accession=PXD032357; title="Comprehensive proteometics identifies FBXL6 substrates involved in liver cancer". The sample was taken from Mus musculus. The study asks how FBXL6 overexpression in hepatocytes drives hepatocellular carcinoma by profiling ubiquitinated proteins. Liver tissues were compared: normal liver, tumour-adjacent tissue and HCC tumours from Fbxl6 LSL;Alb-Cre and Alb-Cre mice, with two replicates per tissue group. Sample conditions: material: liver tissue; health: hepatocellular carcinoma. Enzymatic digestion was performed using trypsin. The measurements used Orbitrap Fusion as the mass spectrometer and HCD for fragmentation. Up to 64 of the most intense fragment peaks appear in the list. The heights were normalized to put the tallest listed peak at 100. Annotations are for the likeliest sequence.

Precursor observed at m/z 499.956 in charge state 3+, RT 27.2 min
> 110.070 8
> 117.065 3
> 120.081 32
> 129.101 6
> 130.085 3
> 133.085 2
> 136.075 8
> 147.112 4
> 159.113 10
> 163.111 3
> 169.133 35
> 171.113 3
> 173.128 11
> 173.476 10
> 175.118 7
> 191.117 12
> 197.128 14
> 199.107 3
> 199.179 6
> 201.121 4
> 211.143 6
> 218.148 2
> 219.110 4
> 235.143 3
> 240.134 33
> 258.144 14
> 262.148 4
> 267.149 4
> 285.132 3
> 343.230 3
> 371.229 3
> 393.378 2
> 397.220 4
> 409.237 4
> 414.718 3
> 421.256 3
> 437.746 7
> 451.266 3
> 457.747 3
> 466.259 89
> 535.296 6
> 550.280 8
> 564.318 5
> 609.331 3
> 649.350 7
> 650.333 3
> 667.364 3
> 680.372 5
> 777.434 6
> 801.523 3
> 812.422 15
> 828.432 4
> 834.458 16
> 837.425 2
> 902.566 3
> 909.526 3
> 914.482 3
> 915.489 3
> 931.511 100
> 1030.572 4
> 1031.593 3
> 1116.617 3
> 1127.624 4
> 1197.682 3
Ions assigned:
- 175.118: y1
- 421.256: y3
- 535.296: y4
- 777.434: y5
- 834.458: y6
- 931.511: y7
- 466.259: y7^2
- 1030.572: y8
- 1127.624: y9
- 564.318: y9^2
- 258.144: b3
- 371.229: b4
- 914.482: y7-NH3
- 457.747: y7-NH3^2
- 240.134: b3-H2O
- 117.065: a2
- 343.230: a4
- 169.133: internal PV-CO
- 173.128: internal SL-CO
- 197.128: internal PV
- 201.121: internal SL
- 211.143: internal LP
- 397.220: internal PGK(gg)
- 120.081: Imm-F
- 915.489: y7-NH3 isotope
Putative IDs:
- GSLLPVPGK(gg)NFVR - 99%
Mods: a diglycine remnant of ubiquitin on K9 | Molecular formula: C68H112N20O18 | Matched intensity: 69% | Cleavages seen: 9 of 12 | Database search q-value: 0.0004 | Species: Mus musculus | Measured neutral mass: 1496.846 Da